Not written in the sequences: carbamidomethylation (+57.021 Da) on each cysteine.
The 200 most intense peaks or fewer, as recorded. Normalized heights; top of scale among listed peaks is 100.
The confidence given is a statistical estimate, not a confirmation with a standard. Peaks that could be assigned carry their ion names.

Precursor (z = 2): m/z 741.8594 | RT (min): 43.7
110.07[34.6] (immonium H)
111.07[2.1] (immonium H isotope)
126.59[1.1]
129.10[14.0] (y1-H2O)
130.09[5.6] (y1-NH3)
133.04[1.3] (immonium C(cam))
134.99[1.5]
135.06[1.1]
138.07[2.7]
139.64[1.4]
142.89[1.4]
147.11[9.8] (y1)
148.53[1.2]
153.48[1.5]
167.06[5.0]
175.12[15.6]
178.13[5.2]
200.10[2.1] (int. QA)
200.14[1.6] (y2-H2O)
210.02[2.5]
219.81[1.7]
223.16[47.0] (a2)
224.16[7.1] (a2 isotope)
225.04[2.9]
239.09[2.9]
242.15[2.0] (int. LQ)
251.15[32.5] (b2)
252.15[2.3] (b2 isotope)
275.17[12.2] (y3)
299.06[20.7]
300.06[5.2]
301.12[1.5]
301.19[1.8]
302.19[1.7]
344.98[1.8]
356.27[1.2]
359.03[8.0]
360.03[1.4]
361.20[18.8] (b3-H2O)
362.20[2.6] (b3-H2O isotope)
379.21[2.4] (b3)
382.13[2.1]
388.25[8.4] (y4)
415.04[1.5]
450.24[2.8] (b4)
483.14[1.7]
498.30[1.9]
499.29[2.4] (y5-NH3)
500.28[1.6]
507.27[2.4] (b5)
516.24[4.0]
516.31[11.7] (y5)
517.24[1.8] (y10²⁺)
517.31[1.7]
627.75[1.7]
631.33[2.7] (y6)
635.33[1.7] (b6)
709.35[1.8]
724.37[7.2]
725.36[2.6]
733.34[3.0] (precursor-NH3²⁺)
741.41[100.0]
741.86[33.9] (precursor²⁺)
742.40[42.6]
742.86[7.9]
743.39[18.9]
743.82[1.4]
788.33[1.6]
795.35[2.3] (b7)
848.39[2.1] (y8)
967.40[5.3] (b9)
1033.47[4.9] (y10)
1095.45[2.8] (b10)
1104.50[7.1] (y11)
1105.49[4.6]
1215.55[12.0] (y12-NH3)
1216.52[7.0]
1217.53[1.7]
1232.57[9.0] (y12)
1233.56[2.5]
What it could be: {"HLQAGQCGN[Deamidated]QIGAK": "weak, 50%", "HIQAGQCGN[Deamidated]QIGAK": "weak, 50%"}
Mass alone cannot separate the I and L versions.

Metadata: The sample comes from Homo sapiens. The sample: strain: primary erythroid progenitor (CFU-E) cells; material: whole cell lysate; clinical group: healthy donor; treatment: unstimulated, growth factor deprived; method: label-free LC-MS/MS, Q Exactive. Fragmentation was done with HCD.